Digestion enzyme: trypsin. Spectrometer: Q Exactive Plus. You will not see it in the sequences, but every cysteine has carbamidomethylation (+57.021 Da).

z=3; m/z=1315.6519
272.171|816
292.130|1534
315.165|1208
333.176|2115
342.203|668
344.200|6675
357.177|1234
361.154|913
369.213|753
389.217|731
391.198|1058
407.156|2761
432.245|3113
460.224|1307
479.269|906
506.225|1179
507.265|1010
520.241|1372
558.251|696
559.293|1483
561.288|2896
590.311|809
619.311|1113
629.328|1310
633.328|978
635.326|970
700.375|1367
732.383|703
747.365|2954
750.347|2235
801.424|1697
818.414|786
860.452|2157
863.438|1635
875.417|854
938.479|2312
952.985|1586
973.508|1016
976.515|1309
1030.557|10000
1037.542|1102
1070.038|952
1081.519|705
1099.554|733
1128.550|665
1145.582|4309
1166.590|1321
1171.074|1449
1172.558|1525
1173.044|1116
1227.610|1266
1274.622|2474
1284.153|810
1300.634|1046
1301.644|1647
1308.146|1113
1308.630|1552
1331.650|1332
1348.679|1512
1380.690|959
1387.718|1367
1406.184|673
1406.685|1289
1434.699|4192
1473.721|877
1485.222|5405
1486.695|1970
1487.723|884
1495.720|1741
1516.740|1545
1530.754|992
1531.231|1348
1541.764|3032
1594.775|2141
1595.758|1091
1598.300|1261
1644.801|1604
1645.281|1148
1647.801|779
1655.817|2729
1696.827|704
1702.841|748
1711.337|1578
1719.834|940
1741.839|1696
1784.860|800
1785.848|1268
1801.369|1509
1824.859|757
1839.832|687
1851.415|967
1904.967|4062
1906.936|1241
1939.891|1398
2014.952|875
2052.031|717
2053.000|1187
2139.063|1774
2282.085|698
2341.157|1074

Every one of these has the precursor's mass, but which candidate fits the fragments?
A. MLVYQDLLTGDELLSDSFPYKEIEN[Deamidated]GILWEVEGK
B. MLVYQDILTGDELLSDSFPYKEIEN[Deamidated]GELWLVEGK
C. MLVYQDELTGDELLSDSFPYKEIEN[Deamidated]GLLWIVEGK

MLVYQDLLTGDELLSDSFPYKEIEN[Deamidated]GILWEVEGK, choice A.

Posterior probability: 0.99
Peak annotations:
ion	m/z
y9	1030.557
b3	344.200
y26^2	1485.222
y10	1145.582
y25^2	1434.699
y16	1904.967
y4	432.245
y27^2	1541.764
y6	747.365
y5	561.288
int. YQD	407.156
y29^2	1655.817
y11	1274.622
b6	750.347
y7	860.452
y3	333.176
b26^2	1486.695
y18	2139.063
b7	863.438
y16^2	952.985
y30-NH3^2	1711.337
y13	1516.740
int. YQ	292.130
y23^2	1348.679
y31^2	1801.369
y20^2	1171.074
int. YQDL	520.241
y12	1387.718
b8	976.515
y24^2 isotope	1406.685
y21^2	1227.610
y28^2	1598.300
int. QDL	357.177
y3-H2O	315.165
int. VYQD	506.225
int. VYQ	391.198
b4	507.265
b5	635.326
y18^2	1070.038
y30^2	1719.834
a4	479.269
b13-H2O	1473.721
y22^2	1284.153
int. PYK	389.217
y17	2052.031
y24^2	1406.184
int. DLL	342.203
y10-NH3	1128.550